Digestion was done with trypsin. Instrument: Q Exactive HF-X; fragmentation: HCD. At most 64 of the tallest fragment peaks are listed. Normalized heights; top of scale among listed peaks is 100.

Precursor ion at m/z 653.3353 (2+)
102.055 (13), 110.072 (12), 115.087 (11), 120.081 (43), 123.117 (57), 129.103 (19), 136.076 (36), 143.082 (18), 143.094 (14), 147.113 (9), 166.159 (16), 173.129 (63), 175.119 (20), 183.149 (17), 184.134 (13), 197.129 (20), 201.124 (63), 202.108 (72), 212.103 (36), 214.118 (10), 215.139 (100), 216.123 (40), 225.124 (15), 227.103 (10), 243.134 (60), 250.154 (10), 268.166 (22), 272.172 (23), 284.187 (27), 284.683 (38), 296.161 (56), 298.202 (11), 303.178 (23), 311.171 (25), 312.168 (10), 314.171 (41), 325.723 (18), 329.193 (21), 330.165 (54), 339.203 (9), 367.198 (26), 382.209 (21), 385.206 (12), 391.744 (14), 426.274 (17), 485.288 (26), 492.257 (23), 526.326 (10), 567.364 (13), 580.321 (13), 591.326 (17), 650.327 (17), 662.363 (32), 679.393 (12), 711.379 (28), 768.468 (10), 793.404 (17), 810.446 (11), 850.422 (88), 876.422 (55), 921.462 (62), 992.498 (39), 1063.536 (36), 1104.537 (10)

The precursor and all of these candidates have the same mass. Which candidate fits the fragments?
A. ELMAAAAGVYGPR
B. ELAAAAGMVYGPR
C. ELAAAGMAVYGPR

C
How many b and y ions does each candidate match? 7 for A, 12 for B and 14 for C.

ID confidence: 99%
Assignments:
- 215.139: a2
- 850.422: y8
- 921.462: y9
- 243.134: b2
- 296.161: b3-H2O
- 314.171: b3
- 992.498: y10
- 1063.536: y11
- 136.076: imm. Y
- 662.363: y6
- 367.198: b4-H2O
- 272.172: y2
- 492.257: y4
- 329.193: y3
- 175.119: y1
- 143.082: internal AA
- 793.404: y7
- 591.326: y5
- 225.124: b2-H2O
- 102.055: a1
- 385.206: b4
- 115.087: internal AA-CO
- 312.168: y3-NH3
- 214.118: internal AAA